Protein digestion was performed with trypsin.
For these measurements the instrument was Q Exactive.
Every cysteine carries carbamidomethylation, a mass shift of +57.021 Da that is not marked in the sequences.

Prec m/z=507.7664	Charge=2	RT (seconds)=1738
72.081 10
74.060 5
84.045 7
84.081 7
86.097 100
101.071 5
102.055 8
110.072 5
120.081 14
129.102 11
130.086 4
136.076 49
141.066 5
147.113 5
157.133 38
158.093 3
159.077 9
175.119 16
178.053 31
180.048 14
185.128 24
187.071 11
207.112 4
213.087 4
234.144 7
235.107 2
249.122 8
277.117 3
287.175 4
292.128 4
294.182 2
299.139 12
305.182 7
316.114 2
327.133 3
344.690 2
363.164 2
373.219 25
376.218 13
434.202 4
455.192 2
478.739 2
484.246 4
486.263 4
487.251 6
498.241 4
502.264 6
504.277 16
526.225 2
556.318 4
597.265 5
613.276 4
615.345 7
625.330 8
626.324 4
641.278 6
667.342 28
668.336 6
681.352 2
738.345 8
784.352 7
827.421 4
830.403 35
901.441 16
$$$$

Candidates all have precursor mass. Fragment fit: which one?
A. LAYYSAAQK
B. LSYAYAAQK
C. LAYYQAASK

Candidate C. Matches (b and y ions) = 6 for A, 2 for B and 9 for C.

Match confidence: 99%
Fragment assignments: 84.045 imm. Q-NH3 | 84.081 imm. K-NH3 | 86.097 imm. L/I | 101.071 imm. Q | 129.102 y1-H2O | 130.086 y1-NH3 | 136.076 imm. Y | 141.066 internal-AS-H2O | 147.113 y1 | 157.133 a2 | 159.077 internal-AS | 185.128 b2 | 207.112 internal-AY-CO | 234.144 y2 | 235.107 internal-AY | 292.128 internal-YQ | 299.139 internal-YY-CO | 305.182 y3 | 327.133 internal-YY | 363.164 internal-YQA | 376.218 y4 | 434.202 internal-YQAA | 455.192 internal-YYQ | 486.263 y5-H2O | 487.251 y5-NH3 | 504.277 y5 | 526.225 internal-AYYQ | 667.342 y6 | 830.403 y7 | 901.441 y8